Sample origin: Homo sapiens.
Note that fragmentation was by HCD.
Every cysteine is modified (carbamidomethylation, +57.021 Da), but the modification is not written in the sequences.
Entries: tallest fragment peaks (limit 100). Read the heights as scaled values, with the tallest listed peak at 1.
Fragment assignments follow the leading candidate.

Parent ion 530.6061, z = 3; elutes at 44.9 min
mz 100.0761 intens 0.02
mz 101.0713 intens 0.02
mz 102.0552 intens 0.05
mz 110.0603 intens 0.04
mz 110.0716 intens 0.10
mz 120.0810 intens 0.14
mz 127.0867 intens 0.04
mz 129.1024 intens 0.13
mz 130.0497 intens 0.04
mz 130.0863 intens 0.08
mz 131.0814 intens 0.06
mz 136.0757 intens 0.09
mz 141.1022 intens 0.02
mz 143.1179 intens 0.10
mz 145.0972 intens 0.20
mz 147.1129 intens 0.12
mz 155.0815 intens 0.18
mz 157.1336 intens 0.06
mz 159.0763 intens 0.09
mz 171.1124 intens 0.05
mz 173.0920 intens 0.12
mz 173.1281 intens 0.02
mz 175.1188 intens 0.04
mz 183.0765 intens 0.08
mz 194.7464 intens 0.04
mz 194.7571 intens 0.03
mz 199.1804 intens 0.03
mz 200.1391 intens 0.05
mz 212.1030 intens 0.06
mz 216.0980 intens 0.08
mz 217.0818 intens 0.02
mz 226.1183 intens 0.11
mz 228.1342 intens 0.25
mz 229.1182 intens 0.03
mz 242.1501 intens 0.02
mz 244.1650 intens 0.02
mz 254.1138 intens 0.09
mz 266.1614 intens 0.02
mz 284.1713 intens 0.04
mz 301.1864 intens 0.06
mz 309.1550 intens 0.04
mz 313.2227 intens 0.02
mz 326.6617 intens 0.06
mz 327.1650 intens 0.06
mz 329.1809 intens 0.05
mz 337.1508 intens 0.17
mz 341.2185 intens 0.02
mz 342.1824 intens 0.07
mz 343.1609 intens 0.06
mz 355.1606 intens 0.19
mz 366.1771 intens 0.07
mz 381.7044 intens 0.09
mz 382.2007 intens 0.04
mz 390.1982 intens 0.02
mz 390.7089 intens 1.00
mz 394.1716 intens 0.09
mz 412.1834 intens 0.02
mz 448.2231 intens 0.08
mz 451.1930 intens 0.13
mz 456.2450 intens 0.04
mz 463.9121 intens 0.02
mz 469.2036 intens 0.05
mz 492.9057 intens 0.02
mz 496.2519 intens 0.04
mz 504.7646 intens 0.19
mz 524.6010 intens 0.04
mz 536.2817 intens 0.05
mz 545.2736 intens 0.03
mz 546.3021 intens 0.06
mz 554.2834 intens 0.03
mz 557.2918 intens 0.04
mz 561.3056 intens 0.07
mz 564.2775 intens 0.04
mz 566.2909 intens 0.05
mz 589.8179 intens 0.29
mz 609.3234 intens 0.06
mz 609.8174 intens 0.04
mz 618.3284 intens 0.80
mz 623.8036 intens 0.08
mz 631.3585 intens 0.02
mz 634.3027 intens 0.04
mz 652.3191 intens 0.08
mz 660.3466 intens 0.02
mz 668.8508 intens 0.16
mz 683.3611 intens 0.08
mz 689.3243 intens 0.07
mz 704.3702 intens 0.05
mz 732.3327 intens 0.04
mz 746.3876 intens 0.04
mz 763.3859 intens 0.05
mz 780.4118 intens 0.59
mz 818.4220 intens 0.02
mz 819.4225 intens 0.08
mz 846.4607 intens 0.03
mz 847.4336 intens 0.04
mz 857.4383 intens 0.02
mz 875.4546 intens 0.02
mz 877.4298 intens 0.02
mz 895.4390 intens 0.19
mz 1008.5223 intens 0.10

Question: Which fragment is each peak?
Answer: 147.1129 is y1 +K | 390.1982 is y3 +NE | 546.3021 is y4 +R | 683.3611 is y5 +H | 342.1824 is y5²⁺ | 780.4118 is y6 +P | 390.7089 is y6²⁺ | 895.4390 is y7 +D | 448.2231 is y7²⁺ | 1008.5223 is y8 +I | 504.7646 is y8²⁺ | 561.3056 is y9²⁺ +I | 589.8179 is y10²⁺ +G | 618.3284 is y11²⁺ +G | 668.8508 is y12²⁺ +T | 704.3702 is y13²⁺ +A | 183.0765 is b2 +[-17.0265]-QA | 254.1138 is b3 +A | 355.1606 is b4 +T | 412.1834 is b5 +G | 469.2036 is b6 +G | 129.1024 is y1-H2O | 130.0863 is y1-NH3 | 763.3859 is y6-NH3 | 381.7044 is y6-H2O²⁺ | 877.4298 is y7-H2O | 496.2519 is y8-NH3²⁺ | 609.3234 is y11-H2O²⁺ | 609.8174 is y11-NH3²⁺ | 337.1508 is b4-H2O | 394.1716 is b5-H2O | 451.1930 is b6-H2O | 564.2775 is b7-H2O | 155.0815 is a2 | 226.1183 is a3 | 327.1650 is a4 | 524.6010 is precursor-H2O³⁺ | 131.0814 is internal-TG-CO | 143.1179 is internal-GI-CO | 145.0972 is internal-AT-CO | 159.0763 is internal-TG | 171.1124 is internal-GI | 173.0920 is internal-AT | 216.0980 is internal-TGG | 228.1342 is internal-GGI | 229.1182 is internal-ID | 329.1809 is internal-TGGI | 341.2185 is internal-GGII | 634.3027 is internal-PHRNE | 101.0713 is imm. Q | 102.0552 is imm. E | 110.0716 is imm. H

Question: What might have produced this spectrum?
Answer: [-17.0265]-QAATGGIIDPHRNEK [very strong]

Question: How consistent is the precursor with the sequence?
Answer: m/z (calc) = 530.6059; error = +0.4 ppm.

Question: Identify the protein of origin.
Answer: Desmoplakin (DSP, P15924), residues 2052 to 2066.